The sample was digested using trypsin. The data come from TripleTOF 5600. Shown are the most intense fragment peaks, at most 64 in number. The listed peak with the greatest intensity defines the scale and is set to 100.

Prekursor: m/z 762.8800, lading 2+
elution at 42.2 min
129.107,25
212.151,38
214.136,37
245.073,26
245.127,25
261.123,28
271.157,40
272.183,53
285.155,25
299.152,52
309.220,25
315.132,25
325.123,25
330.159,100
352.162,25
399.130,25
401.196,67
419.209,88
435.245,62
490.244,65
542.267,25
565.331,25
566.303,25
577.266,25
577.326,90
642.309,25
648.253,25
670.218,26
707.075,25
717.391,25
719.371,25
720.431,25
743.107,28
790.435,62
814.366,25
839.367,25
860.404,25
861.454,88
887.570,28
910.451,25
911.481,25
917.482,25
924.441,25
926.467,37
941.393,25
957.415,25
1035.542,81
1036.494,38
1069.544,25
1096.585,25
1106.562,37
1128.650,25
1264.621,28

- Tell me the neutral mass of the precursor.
  The value is 1523.745 Da, the product of (m/z − 1.00728) and 2.

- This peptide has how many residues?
  Its length is 16 residues.

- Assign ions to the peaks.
  272.183 → y2 +PR
435.245 → y3 +Y
577.326 → y5 +AA
719.371 → y7 +AA
790.435 → y8 +A
861.454 → y9 +A
1035.542 → y11 +SS
1106.562 → y12 +A
1264.621 → y14 +SA
261.123 → b2 +[+42.0106]-AF
419.209 → b4 +SA
490.244 → b5 +A
577.266 → b6 +S
330.159 → b3-H2O
401.196 → b4-H2O
285.155 → internal AAAA

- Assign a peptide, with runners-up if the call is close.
  1. [+42.0106]-AFSAASSAAAAAAYPR - confident